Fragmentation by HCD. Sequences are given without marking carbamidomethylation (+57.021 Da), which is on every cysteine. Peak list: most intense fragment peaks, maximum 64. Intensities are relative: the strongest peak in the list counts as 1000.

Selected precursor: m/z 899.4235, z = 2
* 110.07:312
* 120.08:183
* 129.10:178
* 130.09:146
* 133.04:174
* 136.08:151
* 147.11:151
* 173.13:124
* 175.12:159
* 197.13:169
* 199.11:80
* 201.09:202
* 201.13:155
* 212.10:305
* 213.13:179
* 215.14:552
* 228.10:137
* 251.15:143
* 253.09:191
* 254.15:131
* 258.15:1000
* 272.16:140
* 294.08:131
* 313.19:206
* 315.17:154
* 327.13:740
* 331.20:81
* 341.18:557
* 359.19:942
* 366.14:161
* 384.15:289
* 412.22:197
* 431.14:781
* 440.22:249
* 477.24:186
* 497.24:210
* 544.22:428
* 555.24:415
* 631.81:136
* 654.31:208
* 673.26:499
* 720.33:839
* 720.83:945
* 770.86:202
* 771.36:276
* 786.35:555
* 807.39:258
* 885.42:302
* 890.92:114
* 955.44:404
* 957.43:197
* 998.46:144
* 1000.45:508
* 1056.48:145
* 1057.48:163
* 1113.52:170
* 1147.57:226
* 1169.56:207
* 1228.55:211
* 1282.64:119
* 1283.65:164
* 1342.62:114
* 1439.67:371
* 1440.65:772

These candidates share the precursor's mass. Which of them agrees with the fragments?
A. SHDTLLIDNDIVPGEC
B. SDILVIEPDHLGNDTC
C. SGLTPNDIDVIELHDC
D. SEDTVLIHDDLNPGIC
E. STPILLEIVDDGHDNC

SGLTPNDIDVIELHDC, choice C.

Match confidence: secure, 99%
Peaks accounted for: immonium H at 110.07 | immonium C(cam) at 133.04 | internal-LT-H2O at 197.13 | internal-TP at 199.11 | internal-PN at 212.10 | internal-LT at 215.14 | internal-LH at 251.15 | internal-HD at 253.09 | internal-GLT-H2O at 254.15 | b3 at 258.15 | internal-GLT at 272.16 | y2 at 294.08 | internal-PND at 327.13 | a4 at 331.20 | b4-H2O at 341.18 | b4 at 359.19 | y3 at 431.14 | internal-PNDI at 440.22 | y4 at 544.22 | internal-PNDID at 555.24 | internal-PNDIDV at 654.31 | y5 at 673.26 | y12++ at 720.33 | y12++ isotope at 720.83 | y13++ at 770.86 | y13++ isotope at 771.36 | y6 at 786.35 | y7 at 885.42 | p-NH3++ at 890.92 | y8 at 1000.45 | y10 at 1228.55 | y12 at 1439.67